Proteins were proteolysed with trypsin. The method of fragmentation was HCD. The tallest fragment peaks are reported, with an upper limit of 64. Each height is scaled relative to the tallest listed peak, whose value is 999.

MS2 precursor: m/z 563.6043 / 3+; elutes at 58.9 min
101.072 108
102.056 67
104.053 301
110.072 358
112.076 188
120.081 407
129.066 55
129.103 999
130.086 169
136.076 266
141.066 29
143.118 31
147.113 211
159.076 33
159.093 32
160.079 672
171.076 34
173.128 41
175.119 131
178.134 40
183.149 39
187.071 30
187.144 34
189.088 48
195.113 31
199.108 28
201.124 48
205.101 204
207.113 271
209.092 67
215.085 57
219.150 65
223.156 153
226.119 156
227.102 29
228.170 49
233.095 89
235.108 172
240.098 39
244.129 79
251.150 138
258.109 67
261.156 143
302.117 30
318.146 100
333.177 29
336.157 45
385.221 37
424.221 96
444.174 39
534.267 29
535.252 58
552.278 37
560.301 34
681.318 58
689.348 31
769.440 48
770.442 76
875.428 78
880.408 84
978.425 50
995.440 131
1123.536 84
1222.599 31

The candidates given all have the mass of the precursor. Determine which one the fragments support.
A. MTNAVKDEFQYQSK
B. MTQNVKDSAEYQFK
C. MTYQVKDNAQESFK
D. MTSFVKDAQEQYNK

The answer is D.

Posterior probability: 99%
Peak assignments: 147.113 -> y1; 261.156 -> y2; 424.221 -> y3; 552.278 -> y4; 681.318 -> y5; 995.440 -> y8; 1123.536 -> y9; 1222.599 -> y10; 233.095 -> b2; 880.408 -> b8; 129.103 -> y1-H2O; 130.086 -> y1-NH3; 244.129 -> y2-NH3; 534.267 -> y4-H2O; 535.252 -> y4-NH3; 978.425 -> y8-NH3; 215.085 -> b2-H2O; 302.117 -> b3-H2O; 205.101 -> a2; 318.146 -> internal TSF-H2O; 336.157 -> internal TSF; 444.174 -> internal DAQE; 101.072 -> immonium Q; 102.056 -> immonium E; 104.053 -> immonium M; 120.081 -> immonium F; 136.076 -> immonium Y